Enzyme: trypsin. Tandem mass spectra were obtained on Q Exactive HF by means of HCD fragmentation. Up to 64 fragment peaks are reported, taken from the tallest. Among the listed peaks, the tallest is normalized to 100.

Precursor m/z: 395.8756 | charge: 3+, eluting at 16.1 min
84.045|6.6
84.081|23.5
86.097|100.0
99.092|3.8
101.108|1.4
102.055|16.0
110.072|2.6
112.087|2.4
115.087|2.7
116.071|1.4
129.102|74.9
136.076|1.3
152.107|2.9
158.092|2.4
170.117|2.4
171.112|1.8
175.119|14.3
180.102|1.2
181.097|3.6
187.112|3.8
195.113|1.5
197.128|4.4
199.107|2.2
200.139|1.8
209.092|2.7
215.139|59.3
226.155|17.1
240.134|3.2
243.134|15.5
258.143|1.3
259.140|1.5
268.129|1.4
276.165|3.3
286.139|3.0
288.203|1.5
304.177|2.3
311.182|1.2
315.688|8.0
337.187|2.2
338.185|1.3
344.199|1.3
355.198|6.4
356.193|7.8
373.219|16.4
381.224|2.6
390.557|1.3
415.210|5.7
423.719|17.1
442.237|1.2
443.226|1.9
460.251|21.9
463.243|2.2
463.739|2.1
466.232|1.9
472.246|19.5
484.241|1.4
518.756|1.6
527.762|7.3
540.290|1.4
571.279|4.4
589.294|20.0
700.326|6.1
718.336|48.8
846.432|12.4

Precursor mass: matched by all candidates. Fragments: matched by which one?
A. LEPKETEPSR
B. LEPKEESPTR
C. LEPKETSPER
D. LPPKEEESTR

B, namely LEPKEESPTR. In terms of matched b and y ions, the counts are 7 for A, 11 for B, 7 for C and 2 for D.

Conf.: firm
Assigned peaks: Imm-L/I = 86.10; a2 = 215.14; y6 = 718.34; Imm-K-NH3 = 84.08; y4 = 460.25; y5 = 589.29; y8^2 = 472.25; int. PK = 226.16; y7^2 = 423.72; y3 = 373.22; Imm-E = 102.06; b2 = 243.13; y1 = 175.12; y7 = 846.43; y3-NH3 = 356.19; y9-H2O^2 = 527.76; Imm-E-H2O = 84.05; int. EPK = 355.20; y6-H2O = 700.33; y7-NH3^2 = 415.21; y5-H2O = 571.28; y3^2 = 187.11; int. PT-H2O = 181.10; y2 = 276.17; int. KE-H2O = 240.13; int. SPT = 286.14; Imm-R-NH3 = 112.09; y1-NH3 = 158.09; y8-H2O^2 = 463.24; int. PT = 199.11; int. EPK-H2O = 337.19; y4-NH3 = 443.23; int. PT-CO = 171.11; y2-NH3 = 259.14; int. SPT-H2O = 268.13; int. EPKE = 484.24; Imm-K = 101.11; int. KE = 258.14; y4-H2O = 442.24